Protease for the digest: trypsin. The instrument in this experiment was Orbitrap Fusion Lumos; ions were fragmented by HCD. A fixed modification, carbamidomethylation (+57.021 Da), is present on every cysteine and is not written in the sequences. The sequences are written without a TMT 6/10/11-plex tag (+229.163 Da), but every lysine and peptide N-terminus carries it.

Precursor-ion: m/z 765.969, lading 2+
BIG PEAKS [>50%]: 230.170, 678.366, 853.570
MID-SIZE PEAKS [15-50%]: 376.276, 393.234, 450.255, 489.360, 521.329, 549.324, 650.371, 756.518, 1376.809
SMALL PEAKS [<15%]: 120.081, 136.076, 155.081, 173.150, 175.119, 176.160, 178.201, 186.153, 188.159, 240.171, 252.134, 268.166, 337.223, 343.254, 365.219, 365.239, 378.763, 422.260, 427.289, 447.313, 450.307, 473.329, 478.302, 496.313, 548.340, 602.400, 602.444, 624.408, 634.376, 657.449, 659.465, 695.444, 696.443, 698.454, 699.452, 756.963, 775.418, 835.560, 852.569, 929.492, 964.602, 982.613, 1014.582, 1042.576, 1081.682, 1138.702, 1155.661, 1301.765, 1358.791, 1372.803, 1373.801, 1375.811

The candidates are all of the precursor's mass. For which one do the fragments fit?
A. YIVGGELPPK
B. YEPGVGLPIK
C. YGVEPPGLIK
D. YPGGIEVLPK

Answer: C
b and y ions with a match: 5 for A, 9 for B, 19 for C and 6 for D.

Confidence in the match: secure, 99%
Peak annotations: imm(Y) at 136.076, int. PG at 155.081, tag ion at 230.170, int. PPG at 252.134, int. PGL at 268.166, int. PPGL at 365.219, a_1 at 365.239, y_1 at 376.276, y_5^2 at 378.763, b_1 at 393.234, a_2 at 422.260, y_6^2 at 427.289, b_2 at 450.255, int. PPGLI at 478.302, y_2 at 489.360, a_3 at 521.329, b_3 at 549.324, y_3 at 602.444, a_4 at 650.371, y_4 at 659.465, b_4 at 678.366, y_5 at 756.518, precursor-18^2 at 756.963, b_5 at 775.418, y_6 at 853.570, b_7 at 929.492, y_7-18 at 964.602, y_7 at 982.613, a_8 at 1014.582, b_8 at 1042.576, y_8 at 1081.682, y_9 at 1138.702, b_9 at 1155.661